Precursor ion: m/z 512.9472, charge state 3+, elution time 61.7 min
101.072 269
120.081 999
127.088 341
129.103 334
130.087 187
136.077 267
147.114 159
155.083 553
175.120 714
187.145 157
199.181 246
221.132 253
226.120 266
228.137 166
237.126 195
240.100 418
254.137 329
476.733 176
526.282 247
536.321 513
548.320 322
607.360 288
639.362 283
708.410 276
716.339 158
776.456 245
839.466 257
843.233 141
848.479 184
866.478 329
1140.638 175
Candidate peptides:
1. GPAAFVQGTTATIFR | 99%
Mods: none
Elemental formula: C70H109N19O20
Bond coverage: 7 of 14
Annotated peaks:
Q immonium	101.072
F immonium	120.081
a2+	127.088
b2+	155.083
y1+	175.120
b3+	226.120
internal VQ	228.137
y4+	536.321
y5+	607.360
y6+	708.410
y8-H2O+	848.479
y8+	866.478

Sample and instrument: Taxonomy: Saccharomyces cerevisiae. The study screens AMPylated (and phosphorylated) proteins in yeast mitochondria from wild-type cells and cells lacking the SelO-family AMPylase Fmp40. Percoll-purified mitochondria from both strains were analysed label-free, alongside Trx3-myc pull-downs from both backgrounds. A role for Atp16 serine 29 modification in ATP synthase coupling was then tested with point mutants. Conditions of this sample: material: mitochondria; genotype: wild type; method: Orbitrap Exploris 480, DDA positive mode. The protease used was trypsin. Fragmentation | HCD.